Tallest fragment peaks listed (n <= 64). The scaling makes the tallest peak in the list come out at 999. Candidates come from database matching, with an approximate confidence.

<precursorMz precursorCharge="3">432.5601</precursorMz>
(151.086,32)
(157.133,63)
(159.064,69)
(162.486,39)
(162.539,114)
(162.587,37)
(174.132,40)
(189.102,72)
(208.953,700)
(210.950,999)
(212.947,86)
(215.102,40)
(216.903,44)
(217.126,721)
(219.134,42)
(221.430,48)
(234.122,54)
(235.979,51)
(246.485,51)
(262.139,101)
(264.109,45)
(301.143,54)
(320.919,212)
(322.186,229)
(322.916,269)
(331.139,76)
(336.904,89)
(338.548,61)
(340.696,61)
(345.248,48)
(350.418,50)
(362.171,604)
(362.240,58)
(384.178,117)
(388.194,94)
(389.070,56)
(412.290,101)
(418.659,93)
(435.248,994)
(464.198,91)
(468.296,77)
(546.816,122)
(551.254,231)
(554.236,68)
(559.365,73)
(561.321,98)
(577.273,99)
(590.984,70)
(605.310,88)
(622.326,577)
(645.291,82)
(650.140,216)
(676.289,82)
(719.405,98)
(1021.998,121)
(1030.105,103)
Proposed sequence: KAVLFC[+57.0215]LSDDK - 0.90
Calculated monoisotopic mass: 1294.6591 Da; Precursor error: -0.5 ppm; Matched intensity: 6%; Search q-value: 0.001
Interpreted peaks: y2+ (262.139), b4+ (412.290), y5+ (577.273), b6+ (719.405), y4+ (464.198), b5+ (559.365)

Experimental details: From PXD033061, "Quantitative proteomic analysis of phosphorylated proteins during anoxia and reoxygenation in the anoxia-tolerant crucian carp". Derived from Carassius carassius. The study asks how protein phosphorylation in the brain and liver of the anoxia-tolerant crucian carp changes during anoxia and reoxygenation. Fish were kept 5 days in normoxia, 5 days in anoxia, or 5 days in anoxia followed by 1 day of reoxygenation, and phosphopeptides were quantified label-free. This deposit holds only brain runs. Recorded for this sample: material: brain; extract: phosphopeptides (TiO2 enrichment). Proteolysis was carried out with trypsin. Spectra from Q Exactive.